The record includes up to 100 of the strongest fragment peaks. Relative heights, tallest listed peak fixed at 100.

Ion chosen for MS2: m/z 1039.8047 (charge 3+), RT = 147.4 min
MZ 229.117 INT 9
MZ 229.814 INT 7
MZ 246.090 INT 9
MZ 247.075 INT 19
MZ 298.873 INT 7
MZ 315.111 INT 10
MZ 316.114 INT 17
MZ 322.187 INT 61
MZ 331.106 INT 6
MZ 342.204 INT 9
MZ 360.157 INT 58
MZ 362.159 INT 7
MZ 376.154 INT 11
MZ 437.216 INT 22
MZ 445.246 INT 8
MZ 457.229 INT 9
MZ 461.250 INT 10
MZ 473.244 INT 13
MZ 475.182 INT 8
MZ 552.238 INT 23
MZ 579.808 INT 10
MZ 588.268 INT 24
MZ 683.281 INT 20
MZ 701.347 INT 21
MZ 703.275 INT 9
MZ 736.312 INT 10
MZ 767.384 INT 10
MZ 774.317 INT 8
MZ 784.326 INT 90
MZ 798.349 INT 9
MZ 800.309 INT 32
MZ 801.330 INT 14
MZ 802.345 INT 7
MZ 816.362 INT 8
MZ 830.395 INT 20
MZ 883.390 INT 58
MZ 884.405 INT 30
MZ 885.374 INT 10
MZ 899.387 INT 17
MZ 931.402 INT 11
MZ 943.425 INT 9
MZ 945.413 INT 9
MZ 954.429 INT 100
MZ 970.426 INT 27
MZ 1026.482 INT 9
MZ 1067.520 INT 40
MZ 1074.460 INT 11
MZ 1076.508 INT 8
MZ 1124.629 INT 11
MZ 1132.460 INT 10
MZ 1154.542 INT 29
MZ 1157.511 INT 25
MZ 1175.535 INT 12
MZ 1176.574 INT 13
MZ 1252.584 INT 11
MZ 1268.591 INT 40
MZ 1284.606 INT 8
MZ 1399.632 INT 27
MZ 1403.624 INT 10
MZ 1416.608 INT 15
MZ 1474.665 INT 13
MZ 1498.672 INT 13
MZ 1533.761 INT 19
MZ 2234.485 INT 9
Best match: MDLIDLEDETIDAEVM(ox)NSLAVTMDDFR (very high)
Elemental formula: C130H209N31O51S3
Calculated monoisotopic mass: 3116.3876 Da
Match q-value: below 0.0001
Marked peaks: 322.187: y2 | 437.216: y3 | 552.238: y4 | 683.281: y5 | 784.326: y6 | 883.390: y7 | 954.429: y8 | 1067.520: y9 | 1154.542: y10 | 1268.591: y11 | 247.075: b2 | 360.157: b3 | 473.244: b4 | 588.268: b5 | 701.347: b6 | 830.395: b7 | 945.413: b8 | 1074.460: b9 | 1175.535: b10 | 1403.624: b12 | 1474.665: b13 | 1157.511: b10-H2O | 445.246: a4 | 229.117: internal DL | 316.114: internal DAE | 342.204: internal DLI | 376.154: internal EVM(ox) | 457.229: internal DLID

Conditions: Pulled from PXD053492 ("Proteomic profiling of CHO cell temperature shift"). The sample under study is from Cricetulus griseus. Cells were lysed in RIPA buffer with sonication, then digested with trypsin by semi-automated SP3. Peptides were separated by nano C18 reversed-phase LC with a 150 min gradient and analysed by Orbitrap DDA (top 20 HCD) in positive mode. Recorded for this sample: strain: CHO-K1 (monoclonal antibody producing); material: cells; medium: SFM-II; treatment: temperature shift to 31 °C. The peptides come from proteins digested with trypsin. The measurements used Orbitrap Eclipse as the mass spectrometer and HCD for fragmentation.